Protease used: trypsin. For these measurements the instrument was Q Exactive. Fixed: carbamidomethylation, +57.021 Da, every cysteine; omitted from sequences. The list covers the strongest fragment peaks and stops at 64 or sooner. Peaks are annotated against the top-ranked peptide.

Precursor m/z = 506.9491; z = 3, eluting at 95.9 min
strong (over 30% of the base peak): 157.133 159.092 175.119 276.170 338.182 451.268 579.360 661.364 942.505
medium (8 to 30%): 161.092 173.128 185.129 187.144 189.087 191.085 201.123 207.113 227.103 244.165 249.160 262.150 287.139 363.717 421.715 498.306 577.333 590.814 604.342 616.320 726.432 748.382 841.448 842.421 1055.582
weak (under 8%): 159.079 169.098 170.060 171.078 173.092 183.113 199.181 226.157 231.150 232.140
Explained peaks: y1 +R 175.119, y2 +Y 338.182, y3 +I 451.268, y4 +K 579.360, y5 +F 726.432, y5(2+) 363.717, y6 +D 841.448, y7 +T 942.505, y8 +I 1055.582, b2 +TS 189.087, b5 +FKI 577.333, b2-18 171.078, b6-17 661.364, a2 161.092, FK internal 276.170
Leading candidate: TSFKITDFKIYR
Assignment confidence: firm, 99%
Other contenders: none found
PTMs: none; Calculated mass: 1517.8242 Da; Error: +0.8 ppm; Matched intensity: 52%; Bonds covered: 9 of 11; Measured neutral mass: 1517.825 Da; Order not shown by the fragments: T1-S2, F3-K4